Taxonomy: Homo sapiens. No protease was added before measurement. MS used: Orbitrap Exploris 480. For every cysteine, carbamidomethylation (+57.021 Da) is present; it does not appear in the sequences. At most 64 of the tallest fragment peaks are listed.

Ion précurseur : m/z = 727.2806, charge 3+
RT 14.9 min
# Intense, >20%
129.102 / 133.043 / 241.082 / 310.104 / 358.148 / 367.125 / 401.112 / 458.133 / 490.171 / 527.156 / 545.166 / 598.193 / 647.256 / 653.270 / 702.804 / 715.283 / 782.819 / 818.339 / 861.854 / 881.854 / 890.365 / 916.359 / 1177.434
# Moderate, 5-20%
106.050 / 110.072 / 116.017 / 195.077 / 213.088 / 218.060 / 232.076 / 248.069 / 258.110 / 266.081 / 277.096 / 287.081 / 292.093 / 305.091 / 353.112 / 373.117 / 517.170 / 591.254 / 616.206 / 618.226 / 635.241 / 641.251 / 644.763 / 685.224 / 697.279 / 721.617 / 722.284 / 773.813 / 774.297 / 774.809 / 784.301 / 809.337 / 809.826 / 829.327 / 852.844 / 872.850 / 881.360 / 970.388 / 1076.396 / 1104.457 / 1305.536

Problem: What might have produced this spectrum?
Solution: [Gln->pyro-Glu]-QECGSACVKTCSNPQHSCS [99%]

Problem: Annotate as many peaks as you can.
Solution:
- y1+, 106.05
- immonium H, 110.07
- immonium C(cam), 133.04
- a2+, 213.09
- int. CG, 218.06
- int. AC, 232.08
- b2+, 241.08
- y2-H2O+, 248.07
- y2+, 266.08
- int. CGS-H2O, 287.08
- int. CGS, 305.09
- y3+, 353.11
- y6++, 358.15
- a3+, 373.12
- b3+, 401.11
- b4+, 458.13
- y4+, 490.17
- a5+, 517.17
- b5-H2O+, 527.16
- b5+, 545.17
- b6-H2O+, 598.19
- b6+, 616.21
- y5+, 618.23
- y11-NH3++, 644.76
- y17+++, 647.26
- y11++, 653.27
- y6-H2O+, 697.28
- y12++, 702.80
- y6+, 715.28
- y13-H2O++, 773.81
- y13++, 782.82
- y14-H2O++, 809.34
- y14-NH3++, 809.83
- y14++, 818.34
- y7+, 829.33
- y15-H2O++, 852.84
- y15++, 861.85
- y16-H2O++, 881.36
- y16-NH3++, 881.85
- y16++, 890.37
- y8+, 916.36
- y17++, 970.39
- y9+, 1076.40
- b10+, 1104.46
- y10+, 1177.43
- y11+, 1305.54